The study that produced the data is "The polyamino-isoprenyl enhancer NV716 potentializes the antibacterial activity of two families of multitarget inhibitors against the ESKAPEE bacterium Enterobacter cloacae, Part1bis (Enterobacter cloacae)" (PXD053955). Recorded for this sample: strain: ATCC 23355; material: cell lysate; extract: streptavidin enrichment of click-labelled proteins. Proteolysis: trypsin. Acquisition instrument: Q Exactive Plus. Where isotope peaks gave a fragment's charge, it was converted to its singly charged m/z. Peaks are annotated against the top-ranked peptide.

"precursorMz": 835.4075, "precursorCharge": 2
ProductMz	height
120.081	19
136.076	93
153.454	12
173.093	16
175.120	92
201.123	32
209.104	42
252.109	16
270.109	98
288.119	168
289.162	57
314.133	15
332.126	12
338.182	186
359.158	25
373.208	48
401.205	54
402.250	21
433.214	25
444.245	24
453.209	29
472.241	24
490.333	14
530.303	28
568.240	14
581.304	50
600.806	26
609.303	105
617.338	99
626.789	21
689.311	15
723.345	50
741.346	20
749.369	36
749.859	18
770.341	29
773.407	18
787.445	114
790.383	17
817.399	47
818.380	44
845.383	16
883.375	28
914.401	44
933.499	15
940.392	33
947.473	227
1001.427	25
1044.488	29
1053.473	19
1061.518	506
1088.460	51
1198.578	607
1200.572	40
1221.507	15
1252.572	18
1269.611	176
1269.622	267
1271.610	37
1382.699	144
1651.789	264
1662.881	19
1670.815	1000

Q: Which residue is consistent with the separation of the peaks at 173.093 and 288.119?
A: They sit 115.026 apart, and that matches aspartate (D) (residue mass 115.027).

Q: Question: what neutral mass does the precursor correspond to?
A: 1668.800 Da, found by subtracting 1.00728 from the m/z and multiplying the difference by 2.

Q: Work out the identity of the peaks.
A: 175.120 -> y1 +R, 289.162 -> y2 +N, 402.250 -> y3 +I, 530.303 -> y4 +Q, 617.338 -> y5 +S, 787.445 -> y7 +GL, 947.473 -> y8 +C[Carbamidomethyl], 1061.518 -> y9 +N, 1198.578 -> y10 +H, 1269.611 -> y11 +A, 1382.699 -> y12 +I, 749.369 -> y13++ +D, 173.093 -> b2 +AT, 288.119 -> b3 +D, 401.205 -> b4 +I, 472.241 -> b5 +A, 609.303 -> b6 +H, 723.345 -> b7 +N, 883.375 -> b8 +C[Carbamidomethyl], 940.392 -> b9 +G, 1053.473 -> b10 +L, 1044.488 -> y9-NH3, 1252.572 -> y11-NH3, 626.789 -> y11-NH3++, 270.109 -> b3-H2O, 373.208 -> a4, 444.245 -> a5, 581.304 -> a6, 201.123 -> int(LS), 209.104 -> int(AH), 252.109 -> int(HN)

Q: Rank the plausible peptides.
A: ATDIAHNC[Carbamidomethyl]GLSQINR
How sure: 99%
Other contenders: none

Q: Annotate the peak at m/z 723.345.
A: The peak at m/z 723.345 comes from b7, that is, the first 7 residues (ATDIAHN), charge 1+.

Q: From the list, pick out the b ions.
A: b2, b3, b4, b5, b6, b7, b8, b9 and b10.

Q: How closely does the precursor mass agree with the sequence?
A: The computed m/z is 835.4074; the error is therefore +0.1 ppm.